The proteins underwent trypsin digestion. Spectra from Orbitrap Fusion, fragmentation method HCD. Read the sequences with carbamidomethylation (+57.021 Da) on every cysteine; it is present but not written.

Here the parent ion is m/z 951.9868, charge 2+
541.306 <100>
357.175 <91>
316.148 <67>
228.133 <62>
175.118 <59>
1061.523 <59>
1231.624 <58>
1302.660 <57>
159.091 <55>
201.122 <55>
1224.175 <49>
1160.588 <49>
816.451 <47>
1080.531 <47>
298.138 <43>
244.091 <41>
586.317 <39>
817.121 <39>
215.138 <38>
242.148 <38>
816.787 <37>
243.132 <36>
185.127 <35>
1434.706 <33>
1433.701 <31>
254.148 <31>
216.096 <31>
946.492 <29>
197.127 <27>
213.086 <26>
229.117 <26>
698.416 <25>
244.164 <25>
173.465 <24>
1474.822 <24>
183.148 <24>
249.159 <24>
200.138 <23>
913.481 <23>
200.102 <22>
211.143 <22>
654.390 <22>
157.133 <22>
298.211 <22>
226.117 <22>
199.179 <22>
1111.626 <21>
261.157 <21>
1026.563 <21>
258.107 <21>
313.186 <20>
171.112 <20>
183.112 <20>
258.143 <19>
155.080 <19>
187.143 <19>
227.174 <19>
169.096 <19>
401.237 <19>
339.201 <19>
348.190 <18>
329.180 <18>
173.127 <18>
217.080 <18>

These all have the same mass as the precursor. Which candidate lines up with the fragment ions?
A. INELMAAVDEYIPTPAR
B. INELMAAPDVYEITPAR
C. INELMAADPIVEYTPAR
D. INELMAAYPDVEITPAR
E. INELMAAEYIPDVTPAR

Final answer: A, INELMAAVDEYIPTPAR.

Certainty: 0.99
Peak annotations: 175.118 (y1) | 200.138 (a2) | 228.133 (b2) | 242.148 (internal AAV) | 329.180 (a3) | 357.175 (b3) | 541.306 (y5) | 654.390 (y6) | 946.492 (y8) | 1061.523 (y9) | 1160.588 (y10) | 1231.624 (y11) | 1302.660 (y12) | 1433.701 (y13) | 1434.706 (y13 iso1)